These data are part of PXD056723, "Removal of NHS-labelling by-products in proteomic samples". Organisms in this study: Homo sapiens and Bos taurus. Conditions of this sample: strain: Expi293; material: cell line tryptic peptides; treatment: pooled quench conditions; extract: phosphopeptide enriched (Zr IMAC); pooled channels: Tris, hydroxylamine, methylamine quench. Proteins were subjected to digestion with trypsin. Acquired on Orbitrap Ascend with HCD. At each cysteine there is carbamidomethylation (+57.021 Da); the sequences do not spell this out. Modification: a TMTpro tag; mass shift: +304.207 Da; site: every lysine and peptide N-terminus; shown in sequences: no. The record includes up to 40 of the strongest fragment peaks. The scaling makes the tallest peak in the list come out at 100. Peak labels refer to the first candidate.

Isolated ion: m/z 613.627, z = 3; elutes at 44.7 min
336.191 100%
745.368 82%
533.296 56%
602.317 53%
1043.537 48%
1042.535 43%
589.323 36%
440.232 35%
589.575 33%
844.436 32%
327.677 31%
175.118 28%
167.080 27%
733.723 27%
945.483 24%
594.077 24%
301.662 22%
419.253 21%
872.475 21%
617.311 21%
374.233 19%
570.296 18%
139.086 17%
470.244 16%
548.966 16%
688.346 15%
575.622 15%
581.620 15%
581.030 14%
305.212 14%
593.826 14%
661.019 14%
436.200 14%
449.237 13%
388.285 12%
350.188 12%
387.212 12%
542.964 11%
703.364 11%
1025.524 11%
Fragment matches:
mz,ion
175.118,y1
305.212,intact tag
419.253,b1
436.200,y12^3+
470.244,y4
533.296,b2
570.296,y11^2+
602.317,b3-H3PO4
617.311,y5
688.346,y6
745.368,y7
844.436,y8
945.483,y9
1042.535,y10
1043.537,y10 isotope
Assignment: NNS[Phospho]PPTVGAFGHTR
P(correct): 99%
Molecular formula: C70[13C]7H121N22[15N]2O26P | Monoisotopic mass: 1837.8797 Da | Backbone bonds with an ion: 11 of 13 | From protein: Ankyrin repeat and LEM domain-containing protein 2 (ANKLE2, Q86XL3) | Location: 660-673 | Observed mass: 1837.859 Da | Order not shown by the fragments: G11-T13